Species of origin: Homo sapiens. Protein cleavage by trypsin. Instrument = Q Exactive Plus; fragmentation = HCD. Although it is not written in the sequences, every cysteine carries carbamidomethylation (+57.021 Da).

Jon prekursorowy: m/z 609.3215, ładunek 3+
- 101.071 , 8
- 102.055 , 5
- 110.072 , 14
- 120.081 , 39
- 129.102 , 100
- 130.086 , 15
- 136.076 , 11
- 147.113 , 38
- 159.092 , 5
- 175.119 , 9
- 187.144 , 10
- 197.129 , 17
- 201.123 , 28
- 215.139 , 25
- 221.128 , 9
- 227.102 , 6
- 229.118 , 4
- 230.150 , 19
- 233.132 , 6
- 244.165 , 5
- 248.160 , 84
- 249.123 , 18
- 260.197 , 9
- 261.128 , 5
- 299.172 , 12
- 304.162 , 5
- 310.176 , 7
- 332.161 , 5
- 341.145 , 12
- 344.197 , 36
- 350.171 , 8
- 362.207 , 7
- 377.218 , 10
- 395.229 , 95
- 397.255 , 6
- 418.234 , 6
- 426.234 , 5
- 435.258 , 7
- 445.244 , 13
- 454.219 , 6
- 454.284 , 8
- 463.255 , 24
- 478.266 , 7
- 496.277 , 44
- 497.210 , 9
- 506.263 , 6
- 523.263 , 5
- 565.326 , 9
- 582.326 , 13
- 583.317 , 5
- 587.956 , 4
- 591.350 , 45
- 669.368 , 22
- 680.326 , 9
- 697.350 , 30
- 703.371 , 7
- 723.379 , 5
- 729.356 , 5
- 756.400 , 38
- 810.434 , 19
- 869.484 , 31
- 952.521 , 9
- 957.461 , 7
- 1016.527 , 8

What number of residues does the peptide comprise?
It contains 16 residues.

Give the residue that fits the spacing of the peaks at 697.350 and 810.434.
The separation is 113.084, consistent with leucine or isoleucine (L/I) at residue mass 113.084.

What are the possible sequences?
DLKPENIM(+15.99)LSSQGHIK (almost certain)

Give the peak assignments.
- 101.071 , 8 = immonium Q
- 102.055 , 5 = immonium E
- 110.072 , 14 = immonium H
- 120.081 , 39 = unknown
- 129.102 , 100 = y1-H2O
- 130.086 , 15 = y1-NH3
- 136.076 , 11 = unknown
- 147.113 , 38 = y1
- 159.092 , 5 = unknown
- 175.119 , 9 = unknown
- 187.144 , 10 = unknown
- 197.129 , 17 = unknown
- 201.123 , 28 = a2
- 215.139 , 25 = unknown
- 221.128 , 9 = unknown
- 227.102 , 6 = unknown
- 229.118 , 4 = b2
- 230.150 , 19 = unknown
- 233.132 , 6 = unknown
- 244.165 , 5 = unknown
- 248.160 , 84 = unknown
- 249.123 , 18 = unknown
- 260.197 , 9 = y2
- 261.128 , 5 = unknown
- 299.172 , 12 = unknown
- 304.162 , 5 = unknown
- 310.176 , 7 = unknown
- 332.161 , 5 = unknown
- 341.145 , 12 = int. PEN
- 344.197 , 36 = unknown
- 350.171 , 8 = unknown
- 362.207 , 7 = unknown
- 377.218 , 10 = unknown
- 395.229 , 95 = unknown
- 397.255 , 6 = y3
- 418.234 , 6 = unknown
- 426.234 , 5 = unknown
- 435.258 , 7 = unknown
- 445.244 , 13 = unknown
- 454.219 , 6 = unknown
- 454.284 , 8 = unknown
- 463.255 , 24 = unknown
- 478.266 , 7 = unknown
- 496.277 , 44 = unknown
- 497.210 , 9 = unknown
- 506.263 , 6 = unknown
- 523.263 , 5 = unknown
- 565.326 , 9 = unknown
- 582.326 , 13 = unknown
- 583.317 , 5 = unknown
- 587.956 , 4 = unknown
- 591.350 , 45 = unknown
- 669.368 , 22 = y6
- 680.326 , 9 = b6-NH3
- 697.350 , 30 = b6
- 703.371 , 7 = unknown
- 723.379 , 5 = unknown
- 729.356 , 5 = unknown
- 756.400 , 38 = y7
- 810.434 , 19 = b7
- 869.484 , 31 = y8
- 952.521 , 9 = y9-CH4SO
- 957.461 , 7 = b8
- 1016.527 , 8 = y9